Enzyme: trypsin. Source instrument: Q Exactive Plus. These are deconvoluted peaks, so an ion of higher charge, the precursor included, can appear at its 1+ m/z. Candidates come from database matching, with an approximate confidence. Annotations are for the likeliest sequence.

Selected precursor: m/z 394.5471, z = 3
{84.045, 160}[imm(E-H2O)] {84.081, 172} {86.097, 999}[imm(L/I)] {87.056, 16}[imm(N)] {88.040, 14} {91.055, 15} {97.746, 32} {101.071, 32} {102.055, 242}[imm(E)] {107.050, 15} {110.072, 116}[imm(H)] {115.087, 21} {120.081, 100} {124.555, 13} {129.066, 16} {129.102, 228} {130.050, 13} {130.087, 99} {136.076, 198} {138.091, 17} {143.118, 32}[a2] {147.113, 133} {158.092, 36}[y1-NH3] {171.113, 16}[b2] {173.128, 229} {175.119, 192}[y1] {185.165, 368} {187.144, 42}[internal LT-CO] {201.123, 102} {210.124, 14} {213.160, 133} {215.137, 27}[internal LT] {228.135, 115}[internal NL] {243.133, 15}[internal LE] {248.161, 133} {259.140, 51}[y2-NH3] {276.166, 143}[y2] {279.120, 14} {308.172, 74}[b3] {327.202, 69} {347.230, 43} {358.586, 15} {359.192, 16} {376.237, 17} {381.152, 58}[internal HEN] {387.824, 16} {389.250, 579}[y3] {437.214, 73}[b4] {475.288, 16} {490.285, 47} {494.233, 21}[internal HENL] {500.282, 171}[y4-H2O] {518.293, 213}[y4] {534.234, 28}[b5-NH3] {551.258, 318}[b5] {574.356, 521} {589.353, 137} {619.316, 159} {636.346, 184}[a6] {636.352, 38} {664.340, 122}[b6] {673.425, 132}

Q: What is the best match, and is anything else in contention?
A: AVHENLELTR
Confidence: 0.99

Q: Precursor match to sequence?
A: theoretical_mz=394.5473; error=-0.5 ppm.

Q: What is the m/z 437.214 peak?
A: m/z 437.214 represents b4, namely the first 4 residues (AVHE), charge 1+.